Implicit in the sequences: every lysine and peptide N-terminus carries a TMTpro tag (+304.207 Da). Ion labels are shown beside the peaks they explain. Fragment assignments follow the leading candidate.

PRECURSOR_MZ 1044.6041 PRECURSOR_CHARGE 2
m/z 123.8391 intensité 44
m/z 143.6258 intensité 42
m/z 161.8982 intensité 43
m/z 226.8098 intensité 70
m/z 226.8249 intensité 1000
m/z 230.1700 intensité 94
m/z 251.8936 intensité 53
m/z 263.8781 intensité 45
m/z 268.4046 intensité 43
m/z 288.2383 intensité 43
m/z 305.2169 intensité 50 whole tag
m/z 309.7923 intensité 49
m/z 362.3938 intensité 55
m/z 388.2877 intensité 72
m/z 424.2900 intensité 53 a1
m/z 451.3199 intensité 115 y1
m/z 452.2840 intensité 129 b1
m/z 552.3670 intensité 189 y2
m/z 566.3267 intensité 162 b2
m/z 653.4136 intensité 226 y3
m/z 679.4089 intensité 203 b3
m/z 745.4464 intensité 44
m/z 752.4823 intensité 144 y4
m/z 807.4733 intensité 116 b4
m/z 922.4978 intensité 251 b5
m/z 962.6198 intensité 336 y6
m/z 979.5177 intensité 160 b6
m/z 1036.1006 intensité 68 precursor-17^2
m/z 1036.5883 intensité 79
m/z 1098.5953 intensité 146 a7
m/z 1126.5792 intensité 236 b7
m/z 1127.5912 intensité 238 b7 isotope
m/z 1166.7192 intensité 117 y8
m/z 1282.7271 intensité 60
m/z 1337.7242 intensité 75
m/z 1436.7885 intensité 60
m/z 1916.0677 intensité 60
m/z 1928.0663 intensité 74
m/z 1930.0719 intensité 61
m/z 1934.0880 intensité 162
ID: FNLQDGFPLVTTK
P(correct): 99%
Other contenders: n/a
Formula: C85[13C]14H156N18[15N]4O26
Theoretical neutral mass: 2087.1912 Da
Error: +1.2 ppm
Share of listed intensity explained: 56%
Backbone bonds with an ion: 11 of 12
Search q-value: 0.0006
Measured neutral mass: 2087.194 Da
Residues the ladder does not order: P8-L9

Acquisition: The enzyme used for digestion was trypsin. The mass spectrometer was Orbitrap Fusion Lumos.